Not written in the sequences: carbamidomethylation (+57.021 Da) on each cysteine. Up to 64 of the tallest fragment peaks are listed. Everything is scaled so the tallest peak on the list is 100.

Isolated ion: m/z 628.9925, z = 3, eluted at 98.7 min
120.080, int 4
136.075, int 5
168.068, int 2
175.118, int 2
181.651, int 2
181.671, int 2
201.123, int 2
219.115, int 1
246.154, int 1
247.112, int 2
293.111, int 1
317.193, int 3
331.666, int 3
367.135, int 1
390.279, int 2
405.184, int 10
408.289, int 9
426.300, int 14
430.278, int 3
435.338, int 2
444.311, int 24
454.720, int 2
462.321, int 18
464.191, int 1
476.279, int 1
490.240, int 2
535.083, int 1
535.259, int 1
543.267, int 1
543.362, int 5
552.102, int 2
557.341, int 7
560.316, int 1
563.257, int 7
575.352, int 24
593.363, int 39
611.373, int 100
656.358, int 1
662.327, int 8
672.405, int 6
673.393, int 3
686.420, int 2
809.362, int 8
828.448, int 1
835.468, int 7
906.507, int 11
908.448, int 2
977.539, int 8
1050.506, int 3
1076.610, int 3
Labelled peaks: y8 906.507, b7^2+ 405.184, b7 809.362, b6 662.327, y9 977.539, y7 835.468, b5 563.257, y6 672.405, y5 543.362, imm. Y 136.075, y4 430.278, y10 1076.610, b10 1050.506, y3 317.193, b6^2+ 331.666, y1 175.118, b8^2+ 454.720, b9^2+ 490.240, a5 535.259, y2 246.154, b3 367.135, b4 464.191
Call: HNDPVVM(ox)VAAYELLAAR
Chance of being right: 99%
Runners-up: -
Modified residues: oxidation on M7; Molecular formula: C83H133N23O25S; Share of listed intensity explained: 27%; Bonds covered: 14 of 16; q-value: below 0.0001; Precursor neutral mass: 1883.956 Da

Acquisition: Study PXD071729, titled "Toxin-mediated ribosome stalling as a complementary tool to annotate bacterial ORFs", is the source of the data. The sample was sourced from Mycobacterium tuberculosis H37Rv. Cultures induced with anhydrotetracycline 36 h, labelled with azidohomoalanine 12 h; newly synthesized proteins captured on alkyne click-chemistry resin, on-column trypsin digestion; label-free LC-MS/MS on Orbitrap Eclipse. For digestion, trypsin was used. Instrument | Orbitrap Eclipse.